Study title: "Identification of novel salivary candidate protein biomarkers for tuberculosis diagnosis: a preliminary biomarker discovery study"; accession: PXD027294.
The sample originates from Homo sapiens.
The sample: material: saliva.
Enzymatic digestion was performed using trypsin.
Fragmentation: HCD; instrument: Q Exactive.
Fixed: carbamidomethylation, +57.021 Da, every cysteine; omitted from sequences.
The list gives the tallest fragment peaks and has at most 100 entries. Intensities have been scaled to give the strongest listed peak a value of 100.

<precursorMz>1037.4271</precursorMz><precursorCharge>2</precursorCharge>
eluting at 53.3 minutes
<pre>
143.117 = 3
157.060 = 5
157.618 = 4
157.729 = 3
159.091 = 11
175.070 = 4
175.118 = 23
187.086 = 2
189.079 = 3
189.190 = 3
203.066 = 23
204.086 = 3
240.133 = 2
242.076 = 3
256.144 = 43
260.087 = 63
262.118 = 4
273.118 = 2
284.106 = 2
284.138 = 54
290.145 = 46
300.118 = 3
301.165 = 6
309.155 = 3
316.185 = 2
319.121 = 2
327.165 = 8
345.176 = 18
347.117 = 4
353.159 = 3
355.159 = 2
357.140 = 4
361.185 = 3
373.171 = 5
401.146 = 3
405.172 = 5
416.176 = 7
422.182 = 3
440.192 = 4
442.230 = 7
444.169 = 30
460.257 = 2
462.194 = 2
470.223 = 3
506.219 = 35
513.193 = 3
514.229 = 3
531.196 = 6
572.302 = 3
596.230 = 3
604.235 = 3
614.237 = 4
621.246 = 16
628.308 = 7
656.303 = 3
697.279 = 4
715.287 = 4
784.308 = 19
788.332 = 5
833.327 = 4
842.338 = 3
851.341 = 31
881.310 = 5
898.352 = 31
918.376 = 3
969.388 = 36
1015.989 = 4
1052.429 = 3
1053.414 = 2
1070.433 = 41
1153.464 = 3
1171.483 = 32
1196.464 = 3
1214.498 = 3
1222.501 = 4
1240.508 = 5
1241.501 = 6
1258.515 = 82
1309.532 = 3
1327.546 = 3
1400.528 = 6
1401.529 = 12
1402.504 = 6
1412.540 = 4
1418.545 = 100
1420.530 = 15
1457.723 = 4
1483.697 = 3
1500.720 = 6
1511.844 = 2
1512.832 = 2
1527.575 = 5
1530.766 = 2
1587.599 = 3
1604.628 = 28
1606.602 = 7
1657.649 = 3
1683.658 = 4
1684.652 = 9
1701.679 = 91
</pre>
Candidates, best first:
1. SDGLPWCSTTANYDTDDR (confidence 99%)
Modifications: only the fixed ones
Elemental formula: C85H124N24O35S
Share of listed intensity explained: 82%
Cleavages seen: 16 of 17
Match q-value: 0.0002
Protein match: Matrix metalloproteinase-9 (MMP9, P14780)
Protein positions: 250-267
Neutral mass: 2072.840 Da
Residues the ladder does not order: S1-D2
Explained peaks: y12 at 1418.545; y14 at 1701.679; y11 at 1258.515; b3 at 260.087; internal PW at 284.138; y2 at 290.145; internal PW-CO at 256.144; y9 at 1070.433; y8 at 969.388; y4 at 506.219; y10 at 1171.483; y14++ at 851.341; y7 at 898.352; internal PWC at 444.169; y13 at 1604.628; y1 at 175.118; b2 at 203.066; y6 at 784.308; a4 at 345.176; y5 at 621.246; y12-NH3 at 1401.529; immonium W at 159.091; y14-NH3 at 1684.652; a5 at 442.230; a6 at 628.308; y12-H2O at 1400.528; y11-H2O 13C at 1241.501; y11-H2O at 1240.508; y3 at 405.172; b4 at 373.171; y14-H2O at 1683.658; a2 at 175.070; internal WC at 347.117; b5 at 470.223; b3-H2O at 242.076; y14-H2O++ at 842.338; y9-H2O at 1052.429; y13-NH3 at 1587.599; b6 at 656.303; y10-H2O at 1153.464; b4-H2O at 355.159; y2-NH3 at 273.118; y9-NH3 at 1053.414; internal WC-CO at 319.121